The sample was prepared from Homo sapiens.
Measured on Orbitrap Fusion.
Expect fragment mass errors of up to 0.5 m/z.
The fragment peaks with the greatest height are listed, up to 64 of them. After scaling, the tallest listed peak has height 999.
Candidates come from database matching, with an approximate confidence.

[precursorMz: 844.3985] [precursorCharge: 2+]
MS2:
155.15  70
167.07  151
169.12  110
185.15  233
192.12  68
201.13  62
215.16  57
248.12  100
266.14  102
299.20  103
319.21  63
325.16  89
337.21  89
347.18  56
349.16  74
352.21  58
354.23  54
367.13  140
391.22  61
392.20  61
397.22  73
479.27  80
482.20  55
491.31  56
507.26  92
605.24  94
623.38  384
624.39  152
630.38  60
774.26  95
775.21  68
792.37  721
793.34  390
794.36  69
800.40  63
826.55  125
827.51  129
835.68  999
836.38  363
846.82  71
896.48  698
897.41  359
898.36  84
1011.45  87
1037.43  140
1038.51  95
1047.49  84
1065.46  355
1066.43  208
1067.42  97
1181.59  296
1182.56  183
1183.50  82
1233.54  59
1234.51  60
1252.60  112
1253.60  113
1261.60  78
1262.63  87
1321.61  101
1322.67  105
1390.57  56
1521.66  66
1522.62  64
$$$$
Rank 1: R(+10)AEYFDGSEPVQNR(+10)
Match probability: 99%
Calculated mass: 1686.7865 Da
Mass error: -2.4 ppm
Bonds covered: 8 of 13
From protein: Pre-mRNA-splicing factor SYF1 (XAB2, Q9HCS7)
Organism: Homo sapiens
Measured neutral mass: 1686.782 Da
Peaks accounted for:
m/z 185.15: y1 +R(+10)
m/z 299.20: y2 +N
m/z 623.38: y5 +PVQ
m/z 896.48: y8 +GSE
m/z 1011.45: y9 +D
m/z 1321.61: y11 +YF
m/z 1521.66: y13 +AE
m/z 367.13: b3 +R(+10)AE
m/z 792.37: b6 +YFD
m/z 1065.46: b9 +GSE
m/z 1261.60: b11 +PV
m/z 167.07: y1-H2O
m/z 349.16: b3-H2O
m/z 774.26: b6-H2O
m/z 1047.49: b9-H2O
m/z 1037.43: a9
m/z 1233.54: a11
m/z 835.68: parent-H2O++
m/z 836.38: parent-NH3++
m/z 624.39: y5 M+1
m/z 793.34: b6 M+1
m/z 897.41: y8 M+1
m/z 1066.43: b9 M+1
m/z 1322.67: y11 M+1
m/z 1522.62: y13 M+1